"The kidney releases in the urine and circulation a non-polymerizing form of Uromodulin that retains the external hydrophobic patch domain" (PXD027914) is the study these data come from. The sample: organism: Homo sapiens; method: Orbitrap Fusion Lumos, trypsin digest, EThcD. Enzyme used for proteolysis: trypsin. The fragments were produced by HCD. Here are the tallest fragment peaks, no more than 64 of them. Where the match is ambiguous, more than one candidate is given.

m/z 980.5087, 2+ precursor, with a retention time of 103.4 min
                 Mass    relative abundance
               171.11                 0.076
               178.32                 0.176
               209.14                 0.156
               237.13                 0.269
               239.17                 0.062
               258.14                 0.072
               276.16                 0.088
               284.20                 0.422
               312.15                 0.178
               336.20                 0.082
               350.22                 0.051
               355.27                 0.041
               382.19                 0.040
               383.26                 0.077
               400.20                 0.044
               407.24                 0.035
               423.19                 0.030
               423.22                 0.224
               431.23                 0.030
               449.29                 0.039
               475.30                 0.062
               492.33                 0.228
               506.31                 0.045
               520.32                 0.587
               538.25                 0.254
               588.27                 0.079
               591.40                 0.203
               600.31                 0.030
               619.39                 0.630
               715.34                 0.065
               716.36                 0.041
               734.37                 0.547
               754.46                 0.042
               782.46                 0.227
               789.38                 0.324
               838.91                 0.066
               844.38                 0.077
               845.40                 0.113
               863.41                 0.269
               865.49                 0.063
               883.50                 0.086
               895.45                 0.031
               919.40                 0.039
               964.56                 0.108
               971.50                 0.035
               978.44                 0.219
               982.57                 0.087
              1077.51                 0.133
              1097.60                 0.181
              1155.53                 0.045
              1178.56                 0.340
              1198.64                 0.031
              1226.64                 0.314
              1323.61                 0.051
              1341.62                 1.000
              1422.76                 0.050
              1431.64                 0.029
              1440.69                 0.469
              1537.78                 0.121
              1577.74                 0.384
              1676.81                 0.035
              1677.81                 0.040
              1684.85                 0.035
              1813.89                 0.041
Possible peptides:
1. GLLVHVYTVDEPVDFEK [99%]
PTMs: none
Formula: C91H138N20O28
Theoretical neutral mass: 1958.9989 Da
Error: +2.0 ppm
Share of listed intensity explained: 92%
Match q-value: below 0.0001
Marked peaks:
1341.62: y11
619.39: b6
520.32: b5
734.37: y6
1440.69: y12
284.20: b3
1577.74: y13
1178.56: y10
789.38: y13++
1226.64: b11
237.13: VH internal
863.41: y7
538.25: y4
492.33: a5
782.46: b7
423.22: y3
978.44: y8
591.40: a6
1097.60: b10
312.15: PVD internal
209.14: VH-CO internal
1077.51: y9
1537.78: b14
845.40: y7-H2O
964.56: b9-H2O
276.16: y2
982.57: b9
883.50: b8
336.20: VHV internal
588.27: PVDFE internal
383.26: b4
171.11: b2
258.14: y2-H2O
838.91: y14++
865.49: b8-H2O
350.22: LVH internal
1323.61: y11-H2O
1422.76: b13
400.20: HVY internal
754.46: a7
355.27: a4
1813.89: b16
716.36: y6-H2O
1677.81: y14 isotope
449.29: LVHV internal
1684.85: b15
971.50: p-H2O++
1676.81: y14
895.45: y15++
1198.64: a11